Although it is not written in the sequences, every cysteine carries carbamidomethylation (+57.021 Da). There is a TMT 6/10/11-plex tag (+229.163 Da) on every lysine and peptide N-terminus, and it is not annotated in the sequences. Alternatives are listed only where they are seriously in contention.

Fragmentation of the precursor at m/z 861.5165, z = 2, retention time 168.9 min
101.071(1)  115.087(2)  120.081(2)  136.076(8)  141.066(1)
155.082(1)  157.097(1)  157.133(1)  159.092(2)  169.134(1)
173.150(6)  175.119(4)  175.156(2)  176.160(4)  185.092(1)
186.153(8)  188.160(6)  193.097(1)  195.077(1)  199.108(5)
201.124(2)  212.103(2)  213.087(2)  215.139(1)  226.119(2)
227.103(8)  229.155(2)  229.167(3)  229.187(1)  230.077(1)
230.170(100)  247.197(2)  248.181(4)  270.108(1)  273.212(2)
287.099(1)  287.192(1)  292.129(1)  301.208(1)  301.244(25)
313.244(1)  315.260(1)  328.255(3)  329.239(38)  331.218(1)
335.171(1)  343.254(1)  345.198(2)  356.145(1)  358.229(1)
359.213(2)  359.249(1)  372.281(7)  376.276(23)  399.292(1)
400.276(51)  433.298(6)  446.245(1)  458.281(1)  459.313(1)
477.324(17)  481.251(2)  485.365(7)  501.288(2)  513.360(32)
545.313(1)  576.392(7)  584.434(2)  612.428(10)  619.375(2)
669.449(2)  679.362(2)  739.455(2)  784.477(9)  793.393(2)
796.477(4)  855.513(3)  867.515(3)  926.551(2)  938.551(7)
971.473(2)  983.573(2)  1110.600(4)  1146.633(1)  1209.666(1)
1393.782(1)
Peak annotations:
376.276: y1 +K
477.324: y2 +T
576.392: y3 +V
739.455: y4 +Y
796.477: y5 +G
867.515: y6 +A
938.551: y7 +A
1110.600: y9 +GD
1209.666: y10 +V
1393.782: y12 +AL
329.239: b1 +V
400.276: b2 +A
513.360: b3 +L
612.428: b4 +V
669.449: b5 +G
784.477: b6 +D
855.513: b7 +A
926.551: b8 +A
983.573: b9 +G
1146.633: b10 +Y
359.249: y1-NH3
459.313: y2-H2O
301.244: a1
372.281: a2
485.365: a3
584.434: a4
157.097: VG internal
201.124: VT internal
292.129: AGY internal
136.076: immonium Y
230.170: tag ion
Interpretation: VALVGDAAGYVTK, 99%
Chemical formula: C73[13C]8H134N16[15N]2O22
Mass error: +3.2 ppm
Share of listed intensity explained: 76%
Source protein: Geranylgeranyl diphosphate reductase, chloroplastic (EMIHUDRAFT_432259, R1C779)
Protein's organism: Emiliania huxleyi
Order not shown by the fragments: none

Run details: Biological source: Emiliania huxleyi. Protease used: trypsin. These are HCD spectra acquired on Q Exactive HF.